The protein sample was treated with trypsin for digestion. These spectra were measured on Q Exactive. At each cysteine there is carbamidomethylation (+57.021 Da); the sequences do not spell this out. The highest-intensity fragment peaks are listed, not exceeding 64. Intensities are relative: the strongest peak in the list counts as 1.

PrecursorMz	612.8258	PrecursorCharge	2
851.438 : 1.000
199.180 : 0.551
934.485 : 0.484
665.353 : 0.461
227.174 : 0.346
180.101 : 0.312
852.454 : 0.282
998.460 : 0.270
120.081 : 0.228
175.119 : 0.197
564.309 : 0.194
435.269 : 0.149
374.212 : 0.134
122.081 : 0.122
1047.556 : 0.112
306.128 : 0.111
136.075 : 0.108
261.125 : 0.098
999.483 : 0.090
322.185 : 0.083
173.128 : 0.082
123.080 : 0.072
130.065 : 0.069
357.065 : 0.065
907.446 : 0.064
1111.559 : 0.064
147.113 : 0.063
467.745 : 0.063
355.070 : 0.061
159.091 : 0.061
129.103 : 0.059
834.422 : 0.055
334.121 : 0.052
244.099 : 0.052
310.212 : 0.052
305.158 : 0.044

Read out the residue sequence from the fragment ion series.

The neutral mass calculated from the precursor m/z 612.8258 and charge 2+ is 1223.637 Da.

y-ion ladder, read starting at the C-terminus, from H2O plus a proton (19.018):
y1 175.119: +156.101 = R
y2 322.185: +147.066 = F
y3 435.269: +113.084 = L/I
y4 564.309: +129.040 = E
y5 665.353: +101.044 = T
y6 851.438: +186.085 = W
y7 998.460: +147.022 = M(+15.99)
y8 1111.559: +113.099 = L/I
From the end of the y ladder to the whole peptide (MH+): 113.09 = L/I

b series read N-terminus first; origin at a proton (1.007):
b2 227.174: +226.167 = tentatively L/I + L/I
b3 374.212: +147.038 = M(+15.99)

So the match is ILM[Oxidation]WTELFR, and its mass works out to 1223.637 Da. Note that the steps do not separate L from I.

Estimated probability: 99%
Peaks accounted for:
y1: 175.119
y2: 322.185
y3: 435.269
y4: 564.309
y5: 665.353
y6: 851.438
y7: 998.460
y8: 1111.559
b2: 227.174
b3: 374.212
y2-NH3: 305.158
y6-NH3: 834.422
y8-CH4SO: 1047.556
b3-CH4SO: 310.212
a2: 199.180
internal LM[Oxidation]: 261.125
internal M[Oxidation]W-CO: 306.128
internal M[Oxidation]W: 334.121
immonium F: 120.081
immonium W: 159.091